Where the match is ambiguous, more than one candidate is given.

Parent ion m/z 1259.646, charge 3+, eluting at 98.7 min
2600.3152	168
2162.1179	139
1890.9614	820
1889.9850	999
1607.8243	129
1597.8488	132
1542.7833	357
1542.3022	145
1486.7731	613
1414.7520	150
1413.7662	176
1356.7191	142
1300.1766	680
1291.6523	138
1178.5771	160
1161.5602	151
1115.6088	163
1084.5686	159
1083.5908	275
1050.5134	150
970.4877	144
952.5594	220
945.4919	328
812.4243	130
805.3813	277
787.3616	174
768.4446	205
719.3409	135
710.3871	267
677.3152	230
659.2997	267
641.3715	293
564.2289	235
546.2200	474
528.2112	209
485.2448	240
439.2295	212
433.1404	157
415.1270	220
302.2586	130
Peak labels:
1889.99: y18
1300.18: y26^2
1486.77: y29^2
546.22: b5-H2O
945.49: y18^2
641.37: y12-H2O^2
805.38: b7
659.30: b6-H2O
485.24: y4
564.23: b5
677.32: b6
952.56: y9
439.23: int(PQGGV)
768.44: y7
1413.77: y14
787.36: b7-H2O
1115.61: y10
1178.58: b10
433.14: b4-H2O
1161.56: b10-NH3
1542.30: y30-NH3^2
1356.72: y27^2
1291.65: y26-NH3^2
Proposed peptides:
* ESM[+15.9949]SLLQPYLPQGGVSALPYSEGGALYALGLIHSNK: 90%
Modifications: oxidation on M3; Chemical formula: C170H266N42O53S; Backbone bonds with an ion: 11 of 35; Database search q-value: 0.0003; Protein's organism: Ectocarpus siliculosus

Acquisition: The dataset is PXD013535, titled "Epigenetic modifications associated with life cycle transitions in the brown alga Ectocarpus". This one is from Ectocarpus siliculosus. Sample conditions: strain: Ec32; material: histones from isolated nuclei; extract: acid-extracted histones, SDS-PAGE gel band, protease digest. Protein cleavage by trypsin. Peptides were fragmented with HCD and the spectra were recorded on Q Exactive HF-X.